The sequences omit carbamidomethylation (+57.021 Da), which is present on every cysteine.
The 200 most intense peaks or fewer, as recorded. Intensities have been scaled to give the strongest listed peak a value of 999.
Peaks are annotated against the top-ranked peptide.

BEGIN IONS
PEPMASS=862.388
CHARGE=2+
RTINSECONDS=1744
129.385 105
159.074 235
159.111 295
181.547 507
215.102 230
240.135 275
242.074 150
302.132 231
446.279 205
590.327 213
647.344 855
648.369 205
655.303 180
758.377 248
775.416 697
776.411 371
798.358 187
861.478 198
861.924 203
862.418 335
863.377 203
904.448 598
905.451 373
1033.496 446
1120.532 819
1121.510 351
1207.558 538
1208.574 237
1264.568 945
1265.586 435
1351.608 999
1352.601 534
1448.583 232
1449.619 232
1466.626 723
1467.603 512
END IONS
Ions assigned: 446.28 is y4, 590.33 is y6 +GS, 647.34 is y7 +G, 775.42 is y8 +Q, 904.45 is y9 +E, 1033.50 is y10 +E, 1120.53 is y11 +S, 1207.56 is y12 +S, 1264.57 is y13 +G, 1351.61 is y14 +S, 1466.63 is y15 +D, 159.07 is b2 +AS, 758.38 is y8-NH3, 1449.62 is y15-NH3, 240.14 is b3-H2O, 215.10 is internal VD, 905.45 is y9 M+1, 1352.60 is y14 M+1
Candidate: ASVDSGSSEEQGGSSRAL
Confidence: secure
Mods: none; Bonds covered: 12 of 17; Protein: Polymeric immunoglobulin receptor (PIGR, P01833); Taxon: Homo sapiens; Neutral mass: 1722.761 Da; Residues the ladder does not order: A1-S2, G13-S14, S15-L18

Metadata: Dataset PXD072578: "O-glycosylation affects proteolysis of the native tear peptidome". Sample source (organism): Homo sapiens. Sample conditions: material: tear fluid; extract: endogenous peptides (10 kDa filtrate). The samples were not digested with a protease. MS2 spectra: HCD, acquired on Orbitrap Eclipse.